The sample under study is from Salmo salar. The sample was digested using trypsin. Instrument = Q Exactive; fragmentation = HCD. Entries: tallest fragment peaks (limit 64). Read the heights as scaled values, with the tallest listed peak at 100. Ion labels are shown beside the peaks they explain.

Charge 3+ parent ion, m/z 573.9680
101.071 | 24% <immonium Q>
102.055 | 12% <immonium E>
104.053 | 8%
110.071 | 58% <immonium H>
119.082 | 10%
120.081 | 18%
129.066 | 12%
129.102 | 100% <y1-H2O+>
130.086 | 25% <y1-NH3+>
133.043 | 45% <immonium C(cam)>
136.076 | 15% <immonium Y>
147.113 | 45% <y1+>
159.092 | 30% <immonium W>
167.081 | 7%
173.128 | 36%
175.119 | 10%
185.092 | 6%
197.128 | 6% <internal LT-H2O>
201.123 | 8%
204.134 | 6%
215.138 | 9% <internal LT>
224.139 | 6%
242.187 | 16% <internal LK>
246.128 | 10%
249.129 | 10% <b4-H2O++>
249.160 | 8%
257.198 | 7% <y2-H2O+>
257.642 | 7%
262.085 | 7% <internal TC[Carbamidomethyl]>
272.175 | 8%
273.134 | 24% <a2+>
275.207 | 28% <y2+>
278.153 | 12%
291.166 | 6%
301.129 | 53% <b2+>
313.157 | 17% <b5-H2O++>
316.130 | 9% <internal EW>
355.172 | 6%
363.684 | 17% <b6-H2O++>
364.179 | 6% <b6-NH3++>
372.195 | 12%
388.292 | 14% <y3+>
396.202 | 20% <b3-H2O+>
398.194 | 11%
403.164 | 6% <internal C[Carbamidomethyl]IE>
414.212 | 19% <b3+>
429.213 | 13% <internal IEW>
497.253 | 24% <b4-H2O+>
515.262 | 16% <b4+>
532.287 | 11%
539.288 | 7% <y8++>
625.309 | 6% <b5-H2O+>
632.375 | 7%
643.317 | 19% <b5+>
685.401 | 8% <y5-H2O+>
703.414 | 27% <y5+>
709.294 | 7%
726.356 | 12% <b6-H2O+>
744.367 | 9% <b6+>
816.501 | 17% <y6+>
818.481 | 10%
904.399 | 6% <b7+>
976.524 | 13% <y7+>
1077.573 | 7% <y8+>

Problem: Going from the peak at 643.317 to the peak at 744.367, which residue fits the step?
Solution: Between the peaks lies a gap of 101.050, matching threonine (T), for which the residue mass is 101.048.

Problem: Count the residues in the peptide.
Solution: 13 residues in total.

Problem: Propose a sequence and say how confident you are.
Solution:
1. HYLTQTC[Carbamidomethyl]IEWLKK	confident, 99%

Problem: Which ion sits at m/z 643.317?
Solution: The ion b5+ gives the peak at m/z 643.317; it corresponds to the first 5 residues (HYLTQ), charge 1+.